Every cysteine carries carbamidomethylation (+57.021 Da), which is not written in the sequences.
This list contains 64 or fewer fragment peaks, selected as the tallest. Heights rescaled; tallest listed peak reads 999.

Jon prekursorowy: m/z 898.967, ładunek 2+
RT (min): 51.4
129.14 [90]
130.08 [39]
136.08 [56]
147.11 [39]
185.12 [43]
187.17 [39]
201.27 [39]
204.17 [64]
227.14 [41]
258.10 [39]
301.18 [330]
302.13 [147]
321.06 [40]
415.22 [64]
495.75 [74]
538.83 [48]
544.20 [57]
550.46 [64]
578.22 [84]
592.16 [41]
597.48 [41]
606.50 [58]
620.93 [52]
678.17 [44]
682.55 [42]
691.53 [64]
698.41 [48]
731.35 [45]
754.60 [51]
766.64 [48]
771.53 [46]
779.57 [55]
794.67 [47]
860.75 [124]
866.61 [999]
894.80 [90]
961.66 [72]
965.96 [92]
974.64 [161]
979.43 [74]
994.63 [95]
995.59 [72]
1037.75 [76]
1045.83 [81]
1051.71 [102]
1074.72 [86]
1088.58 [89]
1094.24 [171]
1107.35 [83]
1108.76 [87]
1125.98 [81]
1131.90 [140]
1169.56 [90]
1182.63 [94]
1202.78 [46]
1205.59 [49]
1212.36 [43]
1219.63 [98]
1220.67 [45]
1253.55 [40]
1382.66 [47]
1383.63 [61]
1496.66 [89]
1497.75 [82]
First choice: GMILYLQKEEYQPGK
Chance of being right: 0.99
Chemical formula: C82H129N19O24S
Calculated mass: 1795.9179 Da
Intensity explained: 26%
From protein: PH and SEC7 domain-containing protein 1 (Psd, Q5DTT2)
Taxon: Mus musculus
Observed mass: 1795.919 Da
Peak labels: {"129.14": "y1-18", "136.08": "Y immonium", "147.11": "y1", "187.17": "y2-17", "204.17": "y2", "301.18": "y3", "302.13": "b3", "415.22": "b4", "578.22": "b5", "592.16": "y5", "1088.58": "y9-18", "1205.59": "b10", "1219.63": "y10", "1220.67": "y10 iso1", "1382.66": "y11", "1496.66": "b12", "1497.75": "b12 iso1"}

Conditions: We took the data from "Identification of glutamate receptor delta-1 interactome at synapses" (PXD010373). The biological source of the sample is Mus musculus. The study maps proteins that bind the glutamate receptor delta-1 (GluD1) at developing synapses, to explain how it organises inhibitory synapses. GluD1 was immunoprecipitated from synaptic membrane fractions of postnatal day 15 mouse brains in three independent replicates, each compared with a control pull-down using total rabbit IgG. Conditions of this sample: strain: Swiss; material: brain synaptic membrane fraction; time: postnatal day 15; extract: immunoprecipitation, on-bead tryptic digest. The sample was digested using trypsin. Spectra from Orbitrap Fusion Lumos, fragmentation method HCD. MS2 resolution: low (0.5 m/z tolerance).